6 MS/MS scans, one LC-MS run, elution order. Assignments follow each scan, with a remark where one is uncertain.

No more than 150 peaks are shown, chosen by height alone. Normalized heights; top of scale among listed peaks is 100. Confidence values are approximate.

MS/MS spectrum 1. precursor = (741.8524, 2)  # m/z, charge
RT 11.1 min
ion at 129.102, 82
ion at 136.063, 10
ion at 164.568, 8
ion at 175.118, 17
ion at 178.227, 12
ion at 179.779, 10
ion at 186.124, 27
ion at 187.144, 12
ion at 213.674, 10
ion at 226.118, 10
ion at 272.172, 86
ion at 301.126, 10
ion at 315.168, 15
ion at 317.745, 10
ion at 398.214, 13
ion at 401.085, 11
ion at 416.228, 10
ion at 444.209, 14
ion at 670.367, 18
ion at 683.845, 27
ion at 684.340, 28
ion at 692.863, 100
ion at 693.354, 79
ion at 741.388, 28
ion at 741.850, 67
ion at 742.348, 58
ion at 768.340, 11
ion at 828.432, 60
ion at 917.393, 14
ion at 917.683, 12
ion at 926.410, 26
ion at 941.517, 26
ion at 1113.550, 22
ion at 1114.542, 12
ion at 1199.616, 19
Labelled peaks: 175.12: y1 | 186.12: b2 | 272.17: y2 | 315.17: b3 | 398.21: y4-H3PO4 | 444.21: b4 | 670.37: y7-H3PO4 | 692.86: precursor-H3PO4^2+ | 741.85: precursor^2+ | 742.35: precursor^2+ isotope | 768.34: y7 | 828.43: y9-H3PO4 | 926.41: y9 | 941.52: y10-H3PO4 | 1113.55: b12-H3PO4
Candidates:
- GKEELSASGKGS(+79.97)PR - strong
Cleavages seen: 7 of 13 | Source protein: Apoptosis-inducing factor 3 (Aifm3, Q3TY86) | Residues: 25-38 | Neutral mass: 1481.690 Da | Order not fixed by the main ion series: G1-K2, S6-A7, S8-S12

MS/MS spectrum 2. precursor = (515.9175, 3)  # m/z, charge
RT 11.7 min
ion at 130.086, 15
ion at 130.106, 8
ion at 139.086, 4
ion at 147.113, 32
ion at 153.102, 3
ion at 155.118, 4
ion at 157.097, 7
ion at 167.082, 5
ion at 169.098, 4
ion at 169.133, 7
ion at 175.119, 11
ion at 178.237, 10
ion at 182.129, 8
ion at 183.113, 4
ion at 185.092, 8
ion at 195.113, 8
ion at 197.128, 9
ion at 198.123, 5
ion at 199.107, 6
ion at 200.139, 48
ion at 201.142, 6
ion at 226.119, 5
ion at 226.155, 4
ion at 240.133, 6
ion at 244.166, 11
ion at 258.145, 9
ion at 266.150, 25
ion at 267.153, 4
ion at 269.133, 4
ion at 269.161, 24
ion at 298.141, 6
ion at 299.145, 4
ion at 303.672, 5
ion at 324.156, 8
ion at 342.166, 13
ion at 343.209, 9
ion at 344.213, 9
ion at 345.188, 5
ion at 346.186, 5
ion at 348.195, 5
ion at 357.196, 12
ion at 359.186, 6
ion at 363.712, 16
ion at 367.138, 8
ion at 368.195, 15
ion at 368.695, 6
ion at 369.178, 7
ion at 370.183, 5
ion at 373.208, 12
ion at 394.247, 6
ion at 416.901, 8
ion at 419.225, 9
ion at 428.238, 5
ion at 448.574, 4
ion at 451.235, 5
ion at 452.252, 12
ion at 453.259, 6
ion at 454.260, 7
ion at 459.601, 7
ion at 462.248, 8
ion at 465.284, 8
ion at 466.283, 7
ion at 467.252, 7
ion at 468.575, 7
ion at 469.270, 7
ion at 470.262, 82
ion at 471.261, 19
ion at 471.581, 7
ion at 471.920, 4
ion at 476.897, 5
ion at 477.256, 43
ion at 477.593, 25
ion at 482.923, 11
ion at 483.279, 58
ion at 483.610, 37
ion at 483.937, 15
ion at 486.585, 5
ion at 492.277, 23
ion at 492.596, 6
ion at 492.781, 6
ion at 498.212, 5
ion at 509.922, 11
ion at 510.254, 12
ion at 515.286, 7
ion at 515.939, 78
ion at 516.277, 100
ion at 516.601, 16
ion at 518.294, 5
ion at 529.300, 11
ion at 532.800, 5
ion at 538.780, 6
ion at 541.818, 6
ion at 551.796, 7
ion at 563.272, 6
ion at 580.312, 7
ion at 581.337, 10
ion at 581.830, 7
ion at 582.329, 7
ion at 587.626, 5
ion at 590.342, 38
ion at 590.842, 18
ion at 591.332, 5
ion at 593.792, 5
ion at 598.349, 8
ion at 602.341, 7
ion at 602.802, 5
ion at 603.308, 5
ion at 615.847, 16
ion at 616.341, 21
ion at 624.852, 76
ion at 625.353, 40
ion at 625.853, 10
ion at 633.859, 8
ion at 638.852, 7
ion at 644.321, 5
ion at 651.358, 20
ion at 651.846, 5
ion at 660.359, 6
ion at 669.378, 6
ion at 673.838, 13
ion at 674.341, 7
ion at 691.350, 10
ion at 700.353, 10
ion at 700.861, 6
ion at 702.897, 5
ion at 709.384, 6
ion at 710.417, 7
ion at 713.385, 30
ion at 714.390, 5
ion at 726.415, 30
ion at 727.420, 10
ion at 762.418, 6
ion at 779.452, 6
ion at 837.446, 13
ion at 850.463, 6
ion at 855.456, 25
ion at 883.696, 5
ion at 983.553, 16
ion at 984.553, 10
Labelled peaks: 130.09: y1-NH3 | 147.11: y1 | 157.10: y3-H2O^2+ | 167.08: b2-H3PO4 | 226.16: y2-H2O | 244.17: y2 | 348.20: y7-H2O^2+ | 357.20: y7^2+ | 368.20: b7-H3PO4^2+ | 368.70: b7-H3PO4^2+ isotope | 529.30: y5 | 602.80: b12-H3PO4^2+ | 603.31: b12-H3PO4^2+ isotope | 713.39: y7 | 714.39: y7 isotope
Candidates:
- S(+79.97)PTKTHTPSPTSPK - weak
- SPTKTHT(+79.97)PSPTSPK - very weak
- SPTKT(+79.97)HTPSPTSPK - very weak
Source protein: Adenylyl cyclase-associated protein 2 (Cap2, Q9CYT6) | Residues: 300-313 | Neutral mass: 1544.731 Da

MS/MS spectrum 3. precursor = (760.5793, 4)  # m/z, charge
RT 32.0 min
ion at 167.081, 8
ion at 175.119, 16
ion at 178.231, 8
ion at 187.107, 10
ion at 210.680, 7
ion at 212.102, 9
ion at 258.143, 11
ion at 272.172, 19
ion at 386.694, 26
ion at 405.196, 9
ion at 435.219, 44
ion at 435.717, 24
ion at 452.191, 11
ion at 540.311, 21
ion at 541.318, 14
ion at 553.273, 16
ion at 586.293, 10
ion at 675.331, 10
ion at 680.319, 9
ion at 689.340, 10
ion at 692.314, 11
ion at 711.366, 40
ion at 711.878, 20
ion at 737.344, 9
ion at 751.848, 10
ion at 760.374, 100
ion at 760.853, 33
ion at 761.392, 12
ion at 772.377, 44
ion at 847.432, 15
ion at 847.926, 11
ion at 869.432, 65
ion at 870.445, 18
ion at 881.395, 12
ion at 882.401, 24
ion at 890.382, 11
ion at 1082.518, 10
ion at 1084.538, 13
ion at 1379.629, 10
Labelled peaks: 175.12: y1 | 272.17: y2 | 386.69: y7^2+ | 435.22: y8^2+ | 435.72: y8^2+ isotope | 675.33: y6 | 772.38: y7 | 869.43: y8 | 882.40: b9-H2O | 1082.52: b11-H3PO4 | 1379.63: y13-NH3
Candidates:
- AKDQPDGTSLS(+79.97)PAQS(+79.97)PSQSQPPAAC(+57.02)TPR - weak
- AKDQPDGTS(+79.97)LSPAQS(+79.97)PSQSQPPAAC(+57.02)TPR - very weak
- AKDQPDGT(+79.97)SLSPAQS(+79.97)PSQSQPPAAC(+57.02)TPR - very weak
- AKDQPDGTSLS(+79.97)PAQSPS(+79.97)QSQPPAAC(+57.02)TPR - very weak
Neutral mass: 3038.288 Da

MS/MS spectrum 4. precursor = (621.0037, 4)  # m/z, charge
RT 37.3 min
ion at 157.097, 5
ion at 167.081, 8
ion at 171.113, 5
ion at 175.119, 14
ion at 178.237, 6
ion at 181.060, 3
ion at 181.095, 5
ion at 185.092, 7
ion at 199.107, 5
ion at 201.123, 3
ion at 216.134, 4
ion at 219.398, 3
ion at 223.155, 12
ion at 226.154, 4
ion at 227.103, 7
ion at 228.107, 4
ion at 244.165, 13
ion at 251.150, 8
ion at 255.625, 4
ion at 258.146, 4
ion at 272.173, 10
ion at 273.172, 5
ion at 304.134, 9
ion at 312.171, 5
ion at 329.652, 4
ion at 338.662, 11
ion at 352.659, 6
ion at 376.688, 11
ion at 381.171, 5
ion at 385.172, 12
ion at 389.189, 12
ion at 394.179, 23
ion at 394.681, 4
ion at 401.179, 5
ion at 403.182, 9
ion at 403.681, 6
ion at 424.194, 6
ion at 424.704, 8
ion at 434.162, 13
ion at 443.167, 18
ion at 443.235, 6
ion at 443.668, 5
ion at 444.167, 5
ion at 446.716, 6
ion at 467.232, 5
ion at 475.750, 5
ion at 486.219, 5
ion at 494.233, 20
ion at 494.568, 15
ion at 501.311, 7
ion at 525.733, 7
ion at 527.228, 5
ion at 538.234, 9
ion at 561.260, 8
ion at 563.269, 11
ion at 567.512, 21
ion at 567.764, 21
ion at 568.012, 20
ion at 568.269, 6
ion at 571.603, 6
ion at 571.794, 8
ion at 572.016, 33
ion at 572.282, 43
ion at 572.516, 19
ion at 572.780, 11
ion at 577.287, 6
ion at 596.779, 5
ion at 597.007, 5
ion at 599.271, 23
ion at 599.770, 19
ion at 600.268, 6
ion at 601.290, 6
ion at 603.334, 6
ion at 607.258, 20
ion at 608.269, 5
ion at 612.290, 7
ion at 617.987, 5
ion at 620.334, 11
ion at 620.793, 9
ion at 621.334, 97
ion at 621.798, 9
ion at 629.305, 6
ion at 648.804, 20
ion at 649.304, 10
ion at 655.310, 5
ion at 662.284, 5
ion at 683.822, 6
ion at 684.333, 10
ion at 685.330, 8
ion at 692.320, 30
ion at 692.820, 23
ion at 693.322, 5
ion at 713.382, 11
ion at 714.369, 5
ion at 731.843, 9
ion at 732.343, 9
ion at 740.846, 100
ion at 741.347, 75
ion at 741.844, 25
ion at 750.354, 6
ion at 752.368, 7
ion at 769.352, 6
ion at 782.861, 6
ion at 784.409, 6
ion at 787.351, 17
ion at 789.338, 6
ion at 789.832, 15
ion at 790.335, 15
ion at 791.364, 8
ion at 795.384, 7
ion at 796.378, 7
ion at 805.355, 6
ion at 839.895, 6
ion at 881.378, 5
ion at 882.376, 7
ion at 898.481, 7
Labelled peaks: 175.12: y1 | 304.13: b5-H3PO4^2+ | 352.66: b6-H3PO4^2+ | 376.69: y5^2+ | 401.18: b3 | 403.18: b7-H3PO4^2+ | 403.68: b7-H3PO4^2+ isotope | 443.17: b7-H2O^2+ | 443.67: b7-H2O^2+ isotope | 444.17: b7-H2O^2+ 2nd isotope | 525.73: y8-H3PO4^2+ | 538.23: b4 | 599.27: y9-H3PO4^2+ | 599.77: y9-H3PO4^2+ isotope | 600.27: y9-H3PO4^2+ 2nd isotope | 607.26: b5-H3PO4 | 648.80: y10-H3PO4^2+ | 649.30: y10-H3PO4^2+ isotope | 692.32: y11-H3PO4^2+ | 692.82: y11-H3PO4^2+ isotope | 693.32: y11-H3PO4^2+ 2nd isotope | 740.85: y12-H3PO4^2+ | 741.35: y12-H3PO4^2+ isotope | 741.84: y12-H3PO4^2+ 2nd isotope | 752.37: y5 | 789.83: y12^2+ | 790.34: y12^2+ isotope | 791.36: y13-H3PO4^2+ | 805.36: b7-H3PO4 | 839.90: y14-H3PO4^2+
Candidates:
- ERDHS(+79.97)PTPSVFNS(+79.97)DEERYR - very strong
Cleavages seen: 5 of 18 | Source protein: Pre-mRNA 3'-end-processing factor FIP1 (Fip1l1, Q9D824) | Residues: 475-493 | Neutral mass: 2479.986 Da | Order not fixed by the main ion series: E1-D3, S5-T7, P8-D14, E15-Y18

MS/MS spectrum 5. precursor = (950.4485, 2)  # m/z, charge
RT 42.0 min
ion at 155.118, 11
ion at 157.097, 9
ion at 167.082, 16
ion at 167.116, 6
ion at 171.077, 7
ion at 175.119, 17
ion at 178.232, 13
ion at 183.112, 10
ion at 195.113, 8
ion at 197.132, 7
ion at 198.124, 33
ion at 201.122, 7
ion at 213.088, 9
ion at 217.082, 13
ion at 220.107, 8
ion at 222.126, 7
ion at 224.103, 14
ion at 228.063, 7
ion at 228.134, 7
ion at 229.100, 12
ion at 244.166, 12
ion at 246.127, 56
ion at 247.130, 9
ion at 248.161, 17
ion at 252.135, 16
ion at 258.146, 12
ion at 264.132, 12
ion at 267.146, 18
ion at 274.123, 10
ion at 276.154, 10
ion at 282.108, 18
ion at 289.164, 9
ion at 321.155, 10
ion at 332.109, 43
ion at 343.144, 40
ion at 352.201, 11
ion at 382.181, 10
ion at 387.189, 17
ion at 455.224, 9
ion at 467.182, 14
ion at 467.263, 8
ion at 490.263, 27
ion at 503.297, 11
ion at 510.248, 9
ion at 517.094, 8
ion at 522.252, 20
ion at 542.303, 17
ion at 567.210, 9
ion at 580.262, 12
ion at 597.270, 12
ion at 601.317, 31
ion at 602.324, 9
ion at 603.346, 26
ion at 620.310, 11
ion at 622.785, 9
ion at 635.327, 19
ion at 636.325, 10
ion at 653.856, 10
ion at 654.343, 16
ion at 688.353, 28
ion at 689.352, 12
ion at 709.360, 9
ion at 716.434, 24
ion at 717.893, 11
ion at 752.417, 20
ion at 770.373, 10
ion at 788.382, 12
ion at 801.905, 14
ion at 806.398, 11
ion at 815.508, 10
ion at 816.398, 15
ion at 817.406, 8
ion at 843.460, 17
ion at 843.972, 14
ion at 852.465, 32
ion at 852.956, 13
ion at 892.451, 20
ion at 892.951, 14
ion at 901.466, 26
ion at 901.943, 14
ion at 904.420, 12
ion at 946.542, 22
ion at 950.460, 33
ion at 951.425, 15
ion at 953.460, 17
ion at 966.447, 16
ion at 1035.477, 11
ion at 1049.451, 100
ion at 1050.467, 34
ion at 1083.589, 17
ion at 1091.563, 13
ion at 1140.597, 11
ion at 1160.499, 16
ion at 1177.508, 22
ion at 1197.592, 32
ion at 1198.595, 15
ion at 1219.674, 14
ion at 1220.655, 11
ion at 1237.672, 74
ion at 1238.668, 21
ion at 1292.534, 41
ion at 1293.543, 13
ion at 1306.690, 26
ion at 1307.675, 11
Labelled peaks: 183.11: b2-H2O | 201.12: b2 | 248.16: y2 | 490.26: y4 | 522.25: internal-PGHMV | 542.30: y9^2+ | 603.35: y5 | 653.86: y12-H3PO4^2+ | 716.43: y6 | 717.89: y13-H3PO4^2+ | 815.51: y7 | 901.47: precursor-H3PO4^2+ | 946.54: y8 | 1083.59: y9 | 1219.67: y11-H2O | 1220.66: y11-NH3 | 1237.67: y11 | 1238.67: y11 isotope | 1306.69: y12-H3PO4
Candidates:
- ISS(+79.97)KS(+79.97)PGHMVILNQTK - moderate
- IS(+79.97)SKS(+79.97)PGHMVILNQTK - very weak
Source protein: SAFB-like transcription modulator (Sltm, Q8CH25) | Residues: 548-563 | Neutral mass: 1898.882 Da

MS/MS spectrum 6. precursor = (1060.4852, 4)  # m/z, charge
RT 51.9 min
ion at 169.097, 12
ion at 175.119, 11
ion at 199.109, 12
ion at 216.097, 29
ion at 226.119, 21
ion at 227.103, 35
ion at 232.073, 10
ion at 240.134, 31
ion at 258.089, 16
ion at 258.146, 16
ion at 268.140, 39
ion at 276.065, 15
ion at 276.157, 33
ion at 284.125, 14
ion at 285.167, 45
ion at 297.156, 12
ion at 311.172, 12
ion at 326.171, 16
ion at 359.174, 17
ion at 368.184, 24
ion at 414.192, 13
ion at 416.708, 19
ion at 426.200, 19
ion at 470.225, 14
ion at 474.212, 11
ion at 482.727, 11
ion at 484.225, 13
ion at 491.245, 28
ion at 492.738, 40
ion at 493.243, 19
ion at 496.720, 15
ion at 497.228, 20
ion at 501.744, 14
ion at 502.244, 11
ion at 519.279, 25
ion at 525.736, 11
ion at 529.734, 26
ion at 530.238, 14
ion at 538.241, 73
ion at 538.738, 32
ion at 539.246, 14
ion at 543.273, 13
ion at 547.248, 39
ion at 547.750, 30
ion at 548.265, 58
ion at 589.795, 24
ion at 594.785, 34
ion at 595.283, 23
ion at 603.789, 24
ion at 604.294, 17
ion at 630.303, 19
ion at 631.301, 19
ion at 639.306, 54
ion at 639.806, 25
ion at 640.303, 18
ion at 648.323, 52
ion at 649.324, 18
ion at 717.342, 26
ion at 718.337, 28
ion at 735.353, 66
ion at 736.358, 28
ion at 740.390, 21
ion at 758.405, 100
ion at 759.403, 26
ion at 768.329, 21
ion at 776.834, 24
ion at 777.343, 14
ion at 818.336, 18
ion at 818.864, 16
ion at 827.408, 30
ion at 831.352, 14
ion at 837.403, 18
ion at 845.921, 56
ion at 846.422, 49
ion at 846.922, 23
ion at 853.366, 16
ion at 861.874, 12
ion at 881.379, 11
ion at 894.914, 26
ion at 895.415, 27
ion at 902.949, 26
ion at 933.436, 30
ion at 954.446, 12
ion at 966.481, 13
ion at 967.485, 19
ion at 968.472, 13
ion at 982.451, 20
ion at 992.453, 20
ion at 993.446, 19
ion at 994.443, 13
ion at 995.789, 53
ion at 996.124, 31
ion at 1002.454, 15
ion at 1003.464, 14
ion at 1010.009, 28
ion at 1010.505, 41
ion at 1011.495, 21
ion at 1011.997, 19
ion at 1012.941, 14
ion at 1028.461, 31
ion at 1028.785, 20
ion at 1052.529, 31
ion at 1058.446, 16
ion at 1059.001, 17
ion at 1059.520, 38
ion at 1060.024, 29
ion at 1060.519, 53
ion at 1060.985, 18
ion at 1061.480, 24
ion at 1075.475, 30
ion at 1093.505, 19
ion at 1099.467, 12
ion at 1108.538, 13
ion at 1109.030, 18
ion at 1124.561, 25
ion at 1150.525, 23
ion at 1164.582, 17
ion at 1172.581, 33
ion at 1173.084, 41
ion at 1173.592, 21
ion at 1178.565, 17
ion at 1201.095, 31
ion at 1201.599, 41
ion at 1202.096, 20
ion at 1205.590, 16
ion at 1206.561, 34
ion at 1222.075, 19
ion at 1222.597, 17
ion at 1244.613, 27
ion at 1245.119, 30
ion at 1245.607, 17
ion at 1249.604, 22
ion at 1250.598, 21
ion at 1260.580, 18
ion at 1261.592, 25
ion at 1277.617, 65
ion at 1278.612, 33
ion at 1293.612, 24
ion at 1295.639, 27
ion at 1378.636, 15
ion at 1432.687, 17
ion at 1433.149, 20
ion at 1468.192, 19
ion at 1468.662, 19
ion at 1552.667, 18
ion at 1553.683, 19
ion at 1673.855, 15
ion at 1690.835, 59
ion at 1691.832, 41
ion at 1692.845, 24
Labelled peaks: 199.11: internal-PE-CO | 216.10: internal-SQ | 226.12: internal-PQ | 227.10: internal-PE | 258.09: internal-PC(+57.02) | 258.15: y2-H2O | 268.14: b2-NH3 | 276.07: internal-C(+57.02)D | 276.16: y2 | 284.13: internal-GPE | 285.17: b2 | 326.17: internal-PEV | 359.17: b6-H2O^2+ | 368.18: b6^2+ | 414.19: internal-PC(+57.02)R | 416.71: b7^2+ | 474.21: y4-NH3 | 491.25: y4 | 496.72: b8^2+ | 519.28: b4 | 538.24: b9-H2O^2+ | 538.74: b9-H2O^2+ isotope | 547.25: b9^2+ | 547.75: b9^2+ isotope | 548.27: y5 | 594.79: b10-H2O^2+ | 595.28: b10-H2O^2+ isotope | 603.79: b10^2+ | 604.29: b10^2+ isotope | 630.30: b5-H2O | 631.30: b5-NH3 | 639.31: b11^2+ | 639.81: b11^2+ isotope | 640.30: b11^2+ 2nd isotope | 648.32: b5 | 649.32: b5 isotope | 717.34: b6-H2O | 718.34: b6-NH3 | 735.35: b6 | 736.36: internal-PC(+57.02)RPQP | 740.39: y7-H2O | 758.41: y7 | 759.40: y7 isotope | 768.33: b13-NH3^2+ | 776.83: b13^2+ | 777.34: b13^2+ isotope | 818.86: b14-NH3^2+ | 845.92: y15-H3PO4^2+ | 846.42: y15-H3PO4^2+ isotope | 846.92: y15-H3PO4^2+ 2nd isotope | 861.87: b15-H2O^2+ | 894.91: y15^2+ | 895.42: y15^2+ isotope | 966.48: y17-H3PO4^2+ | 992.45: b8 | 1010.01: y18-H3PO4^2+ | 1010.51: y18-H3PO4^2+ isotope | 1052.53: y10-H3PO4 | 1075.48: b9-H2O | 1093.51: b9 | 1108.54: y19^2+ | 1150.53: y10 | 1172.58: y21-H3PO4^2+ | 1173.08: y21-H3PO4^2+ isotope | 1173.59: y21-H3PO4^2+ 2nd isotope | 1201.10: y22-H3PO4^2+ | 1201.60: y22-H3PO4^2+ isotope | 1202.10: y22-H3PO4^2+ 2nd isotope | 1206.56: b10 | 1244.61: y23-H3PO4^2+ | 1245.12: y23-H3PO4^2+ isotope | 1260.58: b11-NH3 | 1261.59: b11-NH3 isotope | 1277.62: b11 | 1278.61: b11 isotope | 1293.61: y23^2+ | 1432.69: y26-H3PO4^2+ | 1468.19: y27-H3PO4^2+ | 1552.67: b13 | 1553.68: b13 isotope | 1690.84: y15-H3PO4 | 1691.83: y15-H3PO4 isotope | 1692.85: y15-H3PO4 2nd isotope
Candidates:
- QRPHESPC(+57.02)TLAC(+57.02)DTSGPEVSQIPC(+57.02)RPQPQS(+79.97)PLGSQEK - very strong
Cleavages seen: 18 of 36 | Source protein: BTB/POZ domain-containing protein 8 (Btbd8, D3YUB6) | Residues: 964-1000 | Neutral mass: 4237.912 Da | Order not fixed by the main ion series: Q1-R2, P3-H4, C12-D13, S15-E18, V19-I22, P23-Q27, P28-S30, P31-L32, S34-Q35, E36-K37

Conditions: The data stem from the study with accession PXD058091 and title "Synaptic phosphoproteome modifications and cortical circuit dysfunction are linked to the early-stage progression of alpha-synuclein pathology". The sample derives from Mus musculus. Experimental condition: strain: C57; material: sensorimotor cortex homogenate; treatment: monomeric alpha-synuclein (control); time: 3 months post-injection; extract: phosphopeptide enrichment (PolyMAC). Enzyme: trypsin. For these measurements the instrument was Orbitrap Fusion Lumos and fragmentation was done by HCD.